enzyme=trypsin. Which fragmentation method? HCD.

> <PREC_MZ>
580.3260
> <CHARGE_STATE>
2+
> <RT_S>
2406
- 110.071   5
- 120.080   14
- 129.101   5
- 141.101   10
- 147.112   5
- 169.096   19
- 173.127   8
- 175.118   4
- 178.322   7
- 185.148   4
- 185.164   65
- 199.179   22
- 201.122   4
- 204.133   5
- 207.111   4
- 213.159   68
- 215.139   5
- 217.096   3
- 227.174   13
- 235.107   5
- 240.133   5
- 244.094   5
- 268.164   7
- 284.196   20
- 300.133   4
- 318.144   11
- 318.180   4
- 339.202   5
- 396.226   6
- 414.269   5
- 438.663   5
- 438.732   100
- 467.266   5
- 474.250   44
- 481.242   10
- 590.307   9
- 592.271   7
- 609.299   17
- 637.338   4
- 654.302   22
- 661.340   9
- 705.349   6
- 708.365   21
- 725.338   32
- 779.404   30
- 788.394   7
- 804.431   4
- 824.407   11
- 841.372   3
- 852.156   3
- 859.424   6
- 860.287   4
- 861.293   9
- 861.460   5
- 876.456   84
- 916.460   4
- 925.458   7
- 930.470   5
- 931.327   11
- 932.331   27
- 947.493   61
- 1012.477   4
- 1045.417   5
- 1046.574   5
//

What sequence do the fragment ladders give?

At charge 2+, a precursor m/z of 580.3260 gives a neutral mass of 1158.637 Da.

Reading the y ions from the C-terminus, with water plus a proton (19.018) as the start:
y1 147.112: +128.094 = K
y2 204.133: +57.021 = G
y3 318.180: +114.047 = N
y4 481.242: +163.062 = Y
y5 609.299: +128.057 = Q
y6 708.365: +99.066 = V
y7 779.404: +71.039 = A
y8 876.456: +97.052 = P
y9 947.493: +71.037 = A
y10 1046.574: +99.081 = V
Subtract the last y ion from the whole peptide (MH+): 113.07 = L/I

b series, N-terminal residue first, counted from a proton (1.007):
b2 213.159: +212.152 = a gap that fits L/I + V (order open)
b3 284.196: +71.037 = A

Match = LVAPAVQYNGK, mass (calc.) = 1158.640 Da. The steps do not tell L from I, so the letters chosen there are not shown by the ladders.

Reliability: 99%
Peak annotations:
  129.101 y1-H2O
  141.101 int(AP-CO)
  147.112 y1
  169.096 int(AP)
  185.164 a2
  204.133 y2
  213.159 b2
  240.133 int(APA)
  268.164 int(VAP)
  284.196 b3
  318.180 y3
  339.202 int(VAPA)
  396.226 int(PAVQ)
  438.732 y8 2+
  474.250 y9 2+
  481.242 y4
  592.271 y5-NH3
  609.299 y5
  708.365 y6
  779.404 y7
  859.424 y8-NH3
  876.456 y8
  930.470 y9-NH3
  947.493 y9
  1046.574 y10